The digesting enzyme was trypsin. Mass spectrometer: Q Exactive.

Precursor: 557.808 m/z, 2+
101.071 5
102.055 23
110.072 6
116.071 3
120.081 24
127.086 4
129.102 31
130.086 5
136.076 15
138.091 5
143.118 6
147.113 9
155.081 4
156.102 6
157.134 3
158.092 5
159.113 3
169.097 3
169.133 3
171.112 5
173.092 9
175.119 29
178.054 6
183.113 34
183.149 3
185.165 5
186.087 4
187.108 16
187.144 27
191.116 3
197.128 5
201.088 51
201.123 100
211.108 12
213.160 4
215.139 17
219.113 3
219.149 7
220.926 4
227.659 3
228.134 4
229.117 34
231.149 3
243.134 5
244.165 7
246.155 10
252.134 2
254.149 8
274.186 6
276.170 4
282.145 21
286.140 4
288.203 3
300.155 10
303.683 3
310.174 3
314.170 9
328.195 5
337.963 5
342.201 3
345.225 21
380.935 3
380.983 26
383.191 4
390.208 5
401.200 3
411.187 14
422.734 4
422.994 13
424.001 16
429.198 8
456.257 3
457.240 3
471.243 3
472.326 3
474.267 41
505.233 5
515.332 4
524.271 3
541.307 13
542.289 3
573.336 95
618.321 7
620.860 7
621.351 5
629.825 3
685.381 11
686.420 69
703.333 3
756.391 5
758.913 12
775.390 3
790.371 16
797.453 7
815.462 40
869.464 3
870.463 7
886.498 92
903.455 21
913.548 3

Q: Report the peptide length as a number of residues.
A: The peptide is 10 residues long.

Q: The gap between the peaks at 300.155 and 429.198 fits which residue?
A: A difference of 129.043 is observed; it matches glutamate (E), residue mass 129.043.

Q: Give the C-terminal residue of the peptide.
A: The residue is arginine (R).

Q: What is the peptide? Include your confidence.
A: {"EVAEIVEVAR": "99%"}

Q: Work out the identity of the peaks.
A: {"102.055": "a_1", "143.118": "internal VA-CO", "158.092": "y_1-NH3", "171.112": "internal VA", "173.092": "internal AE-CO", "175.119": "y_1", "185.165": "internal IV-CO", "201.088": "internal AE", "201.123": "a_2", "211.108": "b_2-H2O", "213.160": "internal IV", "215.139": "internal EI-CO", "229.117": "b_2", "243.134": "internal EI", "246.155": "y_2", "282.145": "b_3-H2O", "300.155": "b_3", "314.170": "internal AEI", "328.195": "y_3-NH3", "342.201": "internal EIV", "345.225": "y_3", "401.200": "a_4", "411.187": "b_4-H2O", "429.198": "b_4", "456.257": "y_4-H2O", "457.240": "y_4-NH3", "471.243": "internal EIVE", "474.267": "y_4", "524.271": "b_5-H2O", "573.336": "y_5", "686.420": "y_6", "797.453": "y_7-H2O", "815.462": "y_7", "869.464": "b_8", "886.498": "y_8"}

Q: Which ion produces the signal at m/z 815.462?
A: m/z 815.462 = y_7; the last 7 residues (EIVEVAR), charge 1+.

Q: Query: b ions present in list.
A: b2, b3, b4 and b8.

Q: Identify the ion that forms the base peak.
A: It is a_2 at m/z 201.123: the first 2 residues (EV), charge 1+, minus CO.